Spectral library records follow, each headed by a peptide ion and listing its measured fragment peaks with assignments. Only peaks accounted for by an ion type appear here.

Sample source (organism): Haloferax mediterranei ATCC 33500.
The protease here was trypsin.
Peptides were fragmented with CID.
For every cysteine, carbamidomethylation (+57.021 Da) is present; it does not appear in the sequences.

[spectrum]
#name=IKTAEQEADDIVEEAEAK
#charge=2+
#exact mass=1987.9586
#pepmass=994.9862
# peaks
(72.081 100) "immonium V"
(218.150 49) "y2+"
(343.229 52) "b3+"
(414.274 59) "b4+"
(547.262 71) "y5+"
(658.297 84) "y6-H2O+"
(671.376 61) "b6+"
(800.400 47) "b7+"
(812.888 37) "b15-H2O++"
(821.878 79) "b15++"
(853.437 67) "b8-H2O+"
(871.461 32) "b8+"
(929.944 62) "y17-NH3++"
(985.465 38) "y9-H2O+"
(985.966 91) "prec-H2O++"
(1118.524 45) "y10+"
(1189.551 62) "y11+"
(1313.665 32) "b12+"
(1646.738 55) "y15+"
How sure: 0.99

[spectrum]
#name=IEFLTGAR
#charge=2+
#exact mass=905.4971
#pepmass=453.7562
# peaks
(86.096 100) "immonium L/I"
(102.054 4) "immonium E"
(120.080 4) "immonium F"
(159.074 8) "int. TG"
(175.118 3) "y1+"
(215.137 53) "a2+"
(233.164 1) "int. FL-CO"
(243.132 74) "b2+"
(250.149 4) "y5-H2O++"
(261.160 3) "int. FL"
(303.174 10) "y3+"
(387.198 6) "y4-NH3+"
(390.196 9) "b3+"
(397.208 7) "y7++"
(404.222 16) "y4+"
(445.243 6) "prec-NH3++"
(517.306 16) "y5+"
(604.325 2) "b5+"
(646.364 5) "y6-H2O+"
(664.377 58) "y6+"
(775.414 3) "y7-H2O+"
(793.423 20) "y7+"
How sure: 0.99

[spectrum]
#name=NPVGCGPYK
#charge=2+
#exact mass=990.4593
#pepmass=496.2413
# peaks
(70.064 45) "immonium P"
(72.080 30) "immonium V"
(84.081 40) "immonium K-NH3"
(129.100 70) "y1-H2O+"
(130.086 27) "y1-NH3+"
(147.113 66) "y1+"
(184.105 23) "a2+"
(195.074 36) "b2-NH3+"
(212.102 24) "b2+"
(275.080 6) "int. GCG"
(283.175 16) "a3+"
(293.160 7) "b3-H2O+"
(294.139 20) "b3-NH3+"
(311.173 33) "b3+"
(315.112 8) "int. CGP"
(390.687 25) "y7++"
(439.212 100) "y8++"
(464.248 36) "y4+"
(487.720 61) "prec-NH3++"
(585.242 8) "b6+"
(624.278 12) "y5+"
(681.303 80) "y6+"
(763.346 18) "y7-NH3+"
(780.369 31) "y7+"
How sure: 0.99

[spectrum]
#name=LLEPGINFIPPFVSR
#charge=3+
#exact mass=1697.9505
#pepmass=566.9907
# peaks
(70.064 16) "immonium P"
(72.080 2) "immonium V"
(86.097 87) "immonium L/I"
(112.087 2) "immonium R-NH3"
(120.080 32) "immonium F"
(158.093 2) "y1-NH3+"
(199.180 12) "a2+"
(227.174 20) "b2+"
(243.136 1) "int. LE"
(245.126 3) "y2-NH3+"
(268.168 1) "int. PGI"
(303.174 7) "y5++"
(334.176 1) "int. FVS"
(342.183 2) "int. PPF"
(351.700 72) "y6++"
(356.216 3) "b3+"
(361.219 4) "y3+"
(382.206 6) "int. PGIN"
(508.283 1) "y4+"
(529.277 7) "int. PGINF"
(605.340 13) "y5+"
(642.357 5) "int. PGINFI"
(672.376 1) "y12++"
(684.375 1) "y6-H2O+"
(685.375 2) "y6-NH3+"
(702.393 100) "y6+"
(736.892 2) "y13++"
(737.420 13) "b7+"
(815.479 2) "y7+"
(866.469 2) "b8-H2O+"
(867.465 4) "b8-NH3+"
(884.488 21) "b8+"
(969.581 1) "a9+"
(980.544 1) "b9-NH3+"
(997.577 2) "b9+"
(1076.595 2) "y9+"
How sure: 0.99